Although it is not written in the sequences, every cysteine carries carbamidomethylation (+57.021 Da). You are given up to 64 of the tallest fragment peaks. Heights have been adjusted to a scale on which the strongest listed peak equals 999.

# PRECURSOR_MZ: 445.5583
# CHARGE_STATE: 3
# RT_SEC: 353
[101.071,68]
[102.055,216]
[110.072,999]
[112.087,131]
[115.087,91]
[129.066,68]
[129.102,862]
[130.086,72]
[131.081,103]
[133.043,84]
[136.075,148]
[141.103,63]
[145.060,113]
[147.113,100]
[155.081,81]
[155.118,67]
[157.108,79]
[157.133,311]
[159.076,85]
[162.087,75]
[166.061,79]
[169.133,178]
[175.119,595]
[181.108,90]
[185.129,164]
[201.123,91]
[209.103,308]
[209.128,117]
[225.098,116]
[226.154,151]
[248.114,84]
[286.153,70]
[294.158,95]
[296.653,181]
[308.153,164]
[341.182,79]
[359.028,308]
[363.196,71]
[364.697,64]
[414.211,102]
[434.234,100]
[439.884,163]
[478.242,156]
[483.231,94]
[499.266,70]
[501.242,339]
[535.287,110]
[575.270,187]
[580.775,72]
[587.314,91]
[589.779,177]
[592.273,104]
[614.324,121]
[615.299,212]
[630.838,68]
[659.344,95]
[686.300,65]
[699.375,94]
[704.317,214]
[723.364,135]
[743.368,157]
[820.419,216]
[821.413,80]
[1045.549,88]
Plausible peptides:
1. REQSIECTRR 99%
Modifications: only the fixed ones
Theoretical neutral mass: 1333.6521 Da
Mass error: +0.7 ppm
Intensity explained: 30%
Backbone bonds with an ion: 7 of 9
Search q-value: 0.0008
Observed mass: 1333.653 Da
Order not fixed by the main ion series: C7-R9
Peak identities: y1 175.119; b4 501.242; imm. E 102.055; y5-NH3 704.317; y4-NH3 575.270; y4 2+ 296.653; y9 2+ 589.779; parent-NH3 3+ 439.884; b6 743.368; imm. R-NH3 112.087; b5 614.324; b3 414.211; b4-H2O 483.231; imm. C(cam) 133.043; y1-H2O 157.108; b9 2+ 580.775; b2 286.153; imm. Q 101.071

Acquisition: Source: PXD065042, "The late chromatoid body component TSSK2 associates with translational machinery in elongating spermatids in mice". Species: Mus musculus. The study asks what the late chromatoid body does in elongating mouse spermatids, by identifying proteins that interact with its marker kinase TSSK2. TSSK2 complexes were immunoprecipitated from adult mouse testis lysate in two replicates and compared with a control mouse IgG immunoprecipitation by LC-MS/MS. Sample conditions: strain: C57BL/6; material: testis lysate; treatment: anti-TSSK2 immunoprecipitation; extract: co-immunoprecipitation on Protein G beads. Digest: trypsin. Acquired on Q Exactive HF with HCD.